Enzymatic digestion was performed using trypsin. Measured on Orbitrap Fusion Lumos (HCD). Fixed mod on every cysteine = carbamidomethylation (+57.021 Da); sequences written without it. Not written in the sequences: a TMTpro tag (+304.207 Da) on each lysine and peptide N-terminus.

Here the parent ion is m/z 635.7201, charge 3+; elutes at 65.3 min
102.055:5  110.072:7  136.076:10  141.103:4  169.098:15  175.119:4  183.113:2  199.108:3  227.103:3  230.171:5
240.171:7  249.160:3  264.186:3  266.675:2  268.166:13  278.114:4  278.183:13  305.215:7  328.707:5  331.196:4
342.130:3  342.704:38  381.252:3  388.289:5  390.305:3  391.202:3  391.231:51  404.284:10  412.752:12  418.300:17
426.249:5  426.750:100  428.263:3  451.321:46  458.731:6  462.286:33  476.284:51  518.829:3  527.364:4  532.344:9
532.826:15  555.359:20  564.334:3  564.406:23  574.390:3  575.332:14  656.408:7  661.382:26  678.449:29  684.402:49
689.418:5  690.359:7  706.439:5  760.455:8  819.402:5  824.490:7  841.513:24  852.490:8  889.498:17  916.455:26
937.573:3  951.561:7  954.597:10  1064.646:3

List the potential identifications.
LHEPAVLYNLK 99%

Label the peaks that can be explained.
| m/z | ion |
|---|---|
| 451.321 | y1 |
| 564.406 | y2 |
| 678.449 | y3 |
| 841.513 | y4 |
| 954.597 | y5 |
| 418.300 | b1 |
| 555.359 | b2 |
| 278.183 | b2 2+ |
| 684.402 | b3 |
| 342.704 | b3 2+ |
| 391.231 | b4 2+ |
| 852.490 | b5 |
| 426.750 | b5 2+ |
| 951.561 | b6 |
| 476.284 | b6 2+ |
| 1064.646 | b7 |
| 532.826 | b7 2+ |
| 824.490 | y4-NH3 |
| 937.573 | y5-NH3 |
| 518.829 | y6-NH3 2+ |
| 390.305 | a1 |
| 527.364 | a2 |
| 656.408 | a3 |
| 141.103 | int PA-CO |
| 169.098 | int PA |
| 199.108 | int EP-CO |
| 227.103 | int EP |
| 268.166 | int PAV |
| 278.114 | int YN |
| 381.252 | int PAVL |
| 391.202 | int LYN |
| 102.055 | E immonium |
| 110.072 | H immonium |
| 136.076 | Y immonium |
| 305.215 | tag ion |

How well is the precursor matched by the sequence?
With a calculated m/z of 635.7200, the error comes to +0.2 ppm.

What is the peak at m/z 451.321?
Assignment for m/z 451.321: y1, i.e. the last residue (K), charge 1+.

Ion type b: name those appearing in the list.
b1, b2, b3, b4, b5, b6 and b7.

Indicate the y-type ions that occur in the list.
y1, y2, y3, y4 and y5.